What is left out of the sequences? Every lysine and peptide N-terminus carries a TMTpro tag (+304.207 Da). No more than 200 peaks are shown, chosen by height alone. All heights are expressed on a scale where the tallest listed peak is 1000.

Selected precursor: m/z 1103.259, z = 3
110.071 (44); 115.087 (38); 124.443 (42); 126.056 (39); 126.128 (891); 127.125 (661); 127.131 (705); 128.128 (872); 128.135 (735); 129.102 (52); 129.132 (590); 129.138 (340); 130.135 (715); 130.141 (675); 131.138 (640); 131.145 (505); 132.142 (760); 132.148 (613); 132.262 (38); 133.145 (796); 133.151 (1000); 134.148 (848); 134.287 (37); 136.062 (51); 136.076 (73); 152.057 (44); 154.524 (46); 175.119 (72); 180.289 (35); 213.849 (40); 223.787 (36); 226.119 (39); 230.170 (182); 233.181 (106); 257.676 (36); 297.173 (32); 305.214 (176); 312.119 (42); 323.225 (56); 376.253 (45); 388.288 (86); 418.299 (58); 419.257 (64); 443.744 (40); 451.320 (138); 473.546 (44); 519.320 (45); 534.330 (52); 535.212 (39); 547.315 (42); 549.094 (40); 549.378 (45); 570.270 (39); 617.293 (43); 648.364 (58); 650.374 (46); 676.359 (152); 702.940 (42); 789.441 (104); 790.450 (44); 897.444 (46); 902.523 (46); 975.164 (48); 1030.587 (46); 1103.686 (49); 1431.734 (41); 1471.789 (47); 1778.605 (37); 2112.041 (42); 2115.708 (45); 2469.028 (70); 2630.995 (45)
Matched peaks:
y(1)+ +K 451.320
b(1)+ +N 419.257
b(2)+ +Q 547.315
b(3)+ +E 676.359
b(4)+ +L 789.441
b(5)+ +L 902.523
b(6)+ +Q 1030.587
a(2)+ 519.320
a(3)+ 648.364
intact tag 305.214
reporter 126.128
reporter 127.125
reporter 127.131
reporter 128.128
reporter 128.135
reporter 129.132
reporter 129.138
reporter 130.135
reporter 130.141
reporter 131.138
reporter 131.145
reporter 132.142
reporter 132.148
reporter 133.145
reporter 133.151
reporter 134.148
b(4)+ isotope 790.450
Candidate: NQELLQSQLTEKDSM(+15.99)IENMK, toss-up, 45%; alternatively NQELLQSQLTEKDSMIENM(+15.99)K, toss-up, 45%
The fragments leave the site open.
Protein: General vesicular transport factor p115 (USO1, O60763) | Protein positions: 745-764 | Measured neutral mass: 3306.755 Da

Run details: Sample organism: Homo sapiens. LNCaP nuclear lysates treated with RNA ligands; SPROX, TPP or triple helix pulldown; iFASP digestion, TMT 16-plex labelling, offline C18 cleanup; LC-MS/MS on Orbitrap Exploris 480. Proteins were proteolysed with trypsin. Instrument: Orbitrap Exploris 480, HCD.